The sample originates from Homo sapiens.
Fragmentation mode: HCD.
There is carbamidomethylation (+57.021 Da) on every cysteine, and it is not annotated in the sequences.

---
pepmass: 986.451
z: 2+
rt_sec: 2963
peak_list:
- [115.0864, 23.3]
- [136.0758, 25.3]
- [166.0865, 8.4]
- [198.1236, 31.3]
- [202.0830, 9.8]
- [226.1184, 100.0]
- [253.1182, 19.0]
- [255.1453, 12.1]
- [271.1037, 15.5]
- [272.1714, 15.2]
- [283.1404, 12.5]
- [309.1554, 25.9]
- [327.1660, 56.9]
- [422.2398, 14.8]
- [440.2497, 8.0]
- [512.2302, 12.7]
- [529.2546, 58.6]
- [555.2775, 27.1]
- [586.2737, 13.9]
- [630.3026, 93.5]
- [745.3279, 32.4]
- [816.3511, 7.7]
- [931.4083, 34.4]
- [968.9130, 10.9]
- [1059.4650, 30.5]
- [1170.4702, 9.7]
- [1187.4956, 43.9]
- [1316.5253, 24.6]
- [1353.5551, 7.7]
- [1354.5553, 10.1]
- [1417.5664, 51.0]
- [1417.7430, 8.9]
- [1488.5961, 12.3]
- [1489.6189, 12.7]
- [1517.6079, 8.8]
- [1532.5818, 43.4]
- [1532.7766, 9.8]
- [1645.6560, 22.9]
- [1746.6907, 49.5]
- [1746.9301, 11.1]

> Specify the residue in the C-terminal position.
Residue: arginine (R).

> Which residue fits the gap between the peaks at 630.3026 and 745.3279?
That is a gap of 115.0253, so it matches aspartate (D) (residue mass 115.0269).

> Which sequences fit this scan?
#1 PQTLDTEQQWDTPCPR: very strong, 99%

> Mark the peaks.
272.17 y2
529.25 y4
630.30 y5
745.33 y6
931.41 y7
1059.47 y8
226.12 b2
327.17 b3
440.25 b4
555.28 b5
255.15 y2-NH3
512.23 y4-NH3
309.16 b3-H2O
422.24 b4-H2O
198.12 a2

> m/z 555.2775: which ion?
mz=555.2775; ion=b5; description=the first 5 residues (PQTLD), charge 1+

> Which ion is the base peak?
The peak at m/z 226.1184 belongs to b2, i.e. the first 2 residues (PQ), charge 1+.

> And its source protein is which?
Olfactomedin-like protein 3 (OLFML3, Q9NRN5), residues 303 to 318.